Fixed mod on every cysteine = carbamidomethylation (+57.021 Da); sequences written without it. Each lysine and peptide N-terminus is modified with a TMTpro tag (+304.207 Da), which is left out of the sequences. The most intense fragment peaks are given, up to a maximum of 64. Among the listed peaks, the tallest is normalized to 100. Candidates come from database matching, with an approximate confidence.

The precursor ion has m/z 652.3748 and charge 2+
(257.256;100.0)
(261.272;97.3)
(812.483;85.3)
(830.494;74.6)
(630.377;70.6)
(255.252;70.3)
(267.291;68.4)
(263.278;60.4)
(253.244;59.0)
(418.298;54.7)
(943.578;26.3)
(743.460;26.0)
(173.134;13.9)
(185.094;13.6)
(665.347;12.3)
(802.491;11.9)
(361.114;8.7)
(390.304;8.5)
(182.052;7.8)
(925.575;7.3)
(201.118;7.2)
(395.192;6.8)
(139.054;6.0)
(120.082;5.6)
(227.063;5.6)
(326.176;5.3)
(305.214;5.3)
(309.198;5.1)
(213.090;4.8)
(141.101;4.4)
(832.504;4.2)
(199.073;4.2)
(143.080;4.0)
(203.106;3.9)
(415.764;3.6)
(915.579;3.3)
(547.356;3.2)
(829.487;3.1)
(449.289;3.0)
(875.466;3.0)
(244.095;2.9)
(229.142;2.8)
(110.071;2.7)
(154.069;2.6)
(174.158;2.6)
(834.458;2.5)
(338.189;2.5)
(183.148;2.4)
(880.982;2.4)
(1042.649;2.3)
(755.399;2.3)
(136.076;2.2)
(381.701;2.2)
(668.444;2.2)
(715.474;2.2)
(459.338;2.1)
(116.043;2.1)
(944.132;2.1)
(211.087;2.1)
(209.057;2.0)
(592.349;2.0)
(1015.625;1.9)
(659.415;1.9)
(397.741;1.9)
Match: LPDLSLVEN (prob. 95%)
Mods: only the fixed ones
Molecular formula: C52[13C]7H99N11[15N]2O19
Calculated mass: 1302.7356 Da
Intensity explained: 36%
Cleavages seen: 6 of 8
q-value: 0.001
Species: Cricetulus griseus
Precursor neutral mass: 1302.735 Da
Annotated peaks:
244.095	y2-H2O
305.214	cleaved tag
390.304	a1
418.298	b1
630.377	b3
743.460	b4
812.483	b5-H2O
830.494	b5
915.579	a6
925.575	b6-H2O
943.578	b6
1042.649	b7

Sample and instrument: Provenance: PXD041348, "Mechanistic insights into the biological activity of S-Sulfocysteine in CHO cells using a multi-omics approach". Biological source: Cricetulus griseus. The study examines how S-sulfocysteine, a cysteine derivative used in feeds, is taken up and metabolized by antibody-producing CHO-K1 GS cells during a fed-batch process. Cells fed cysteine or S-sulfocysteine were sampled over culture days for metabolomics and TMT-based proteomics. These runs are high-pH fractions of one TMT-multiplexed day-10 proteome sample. The sample: run type: fraction series; strain: CHO-K1 GS; material: cells; extract: tryptic peptides, high pH reversed-phase fraction; fraction: fraction 2. Cleaved with trypsin. Spectrometer: timsTOF Pro.